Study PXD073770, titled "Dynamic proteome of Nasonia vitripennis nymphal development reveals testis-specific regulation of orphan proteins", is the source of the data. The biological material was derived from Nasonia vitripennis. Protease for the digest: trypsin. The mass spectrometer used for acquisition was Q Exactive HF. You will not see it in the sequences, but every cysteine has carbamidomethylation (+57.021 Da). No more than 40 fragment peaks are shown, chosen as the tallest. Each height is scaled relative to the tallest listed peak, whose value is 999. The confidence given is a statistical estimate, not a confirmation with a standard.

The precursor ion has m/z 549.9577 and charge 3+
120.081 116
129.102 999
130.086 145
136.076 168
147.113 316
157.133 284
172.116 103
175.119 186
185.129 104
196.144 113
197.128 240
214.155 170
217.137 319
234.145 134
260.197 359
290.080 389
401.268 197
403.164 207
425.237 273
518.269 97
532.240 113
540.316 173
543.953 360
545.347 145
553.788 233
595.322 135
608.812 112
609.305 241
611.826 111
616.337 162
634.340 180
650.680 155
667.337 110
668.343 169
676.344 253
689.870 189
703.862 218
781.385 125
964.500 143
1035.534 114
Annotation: 147.113 (y1), 234.145 (y2), 634.340 (y6), 425.237 (y8++), 964.500 (y9), 1035.534 (y10), 518.269 (y10++), 553.788 (y11++), 668.343 (y13++), 703.862 (y14++), 129.102 (y1-H2O), 130.086 (y1-NH3), 608.812 (y12-H2O++), 609.305 (y12-NH3++), 595.322 (b6-H2O), 667.337 (b7-NH3), 781.385 (b8-H2O), 214.155 (a2), 543.953 (parent-H2O+++), 157.133 (internal-LA-CO), 185.129 (internal-LA)
Peptide call: QLATQAADSKDLTASK (firm, 99%)
Mods: none | Calculated monoisotopic mass: 1646.8475 Da | Precursor mass error: +2.3 ppm | Cleavages seen: 9 of 15 | Observed mass: 1646.851 Da | Order taken from the database: Q1-L2, T4-Q5, S9-K10, D11-A14